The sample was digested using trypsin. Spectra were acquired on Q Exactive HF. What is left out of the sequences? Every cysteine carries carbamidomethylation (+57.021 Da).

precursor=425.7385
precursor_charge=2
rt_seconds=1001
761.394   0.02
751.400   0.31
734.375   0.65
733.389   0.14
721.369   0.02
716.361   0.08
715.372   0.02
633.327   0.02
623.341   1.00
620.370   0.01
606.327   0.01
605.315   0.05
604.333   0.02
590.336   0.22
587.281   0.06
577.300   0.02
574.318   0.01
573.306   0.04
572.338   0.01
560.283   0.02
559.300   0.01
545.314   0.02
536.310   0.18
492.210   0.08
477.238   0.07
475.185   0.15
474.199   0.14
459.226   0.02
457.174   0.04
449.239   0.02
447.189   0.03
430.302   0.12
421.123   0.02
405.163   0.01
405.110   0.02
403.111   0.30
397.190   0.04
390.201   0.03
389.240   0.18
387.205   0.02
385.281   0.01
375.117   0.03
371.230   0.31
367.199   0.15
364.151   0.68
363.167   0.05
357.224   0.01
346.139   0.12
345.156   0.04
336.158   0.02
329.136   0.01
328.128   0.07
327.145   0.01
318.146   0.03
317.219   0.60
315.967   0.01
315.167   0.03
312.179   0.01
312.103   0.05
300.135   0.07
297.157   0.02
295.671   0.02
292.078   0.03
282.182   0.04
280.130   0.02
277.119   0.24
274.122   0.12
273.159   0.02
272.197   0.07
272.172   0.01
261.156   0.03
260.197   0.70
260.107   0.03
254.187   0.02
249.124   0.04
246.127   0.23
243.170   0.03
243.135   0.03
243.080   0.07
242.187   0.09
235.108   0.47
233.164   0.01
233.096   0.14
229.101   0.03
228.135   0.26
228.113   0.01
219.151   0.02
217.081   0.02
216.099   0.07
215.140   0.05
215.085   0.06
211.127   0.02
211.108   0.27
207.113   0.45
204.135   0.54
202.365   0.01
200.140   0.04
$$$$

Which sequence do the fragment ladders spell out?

The precursor ion (m/z 425.7385, charge 2+) has a neutral mass of 849.462 Da.

y ions, from the C-terminus, starting at water plus a proton (19.018):
y2 260.197: +241.179 = tentatively K + L/I, order unknown
y3 389.240: +129.043 = E
y4 536.310: +147.070 = F
y5 623.341: +87.031 = S
y6 751.400: +128.059 = Q
Final y -> MH+: 99.07 = V

b series, reading in from the N-terminus, initial value a proton (1.007):
b2 228.135: +227.128 = tentatively A + R, or L/I + N, or Q + V, order unknown
b3 315.167: +87.032 = S

Together the steps give VQSFE{241.179}, with each open stretch written as its mass.

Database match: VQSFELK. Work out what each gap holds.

- LK: calculated 241.179, observed 241.179
Peptide mass: 849.460 Da (calculated).

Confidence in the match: very high, 98%
Fragment assignments: y2+ = 260.20, y3+ = 389.24, y4+ = 536.31, y5+ = 623.34, y6+ = 751.40, b2+ = 228.14, b3+ = 315.17, y2-H2O+ = 242.19, y2-NH3+ = 243.17, y3-H2O+ = 371.23, y6-H2O+ = 733.39, y6-NH3+ = 734.38, y6-H2O++ = 367.20, b2-NH3+ = 211.11, b3-H2O+ = 297.16, a2+ = 200.14, internal QSF-H2O = 345.16, internal SFE-H2O = 346.14, internal QSF = 363.17, internal SFE = 364.15, internal FEL = 390.20, internal SFEL = 477.24, internal QSFE = 492.21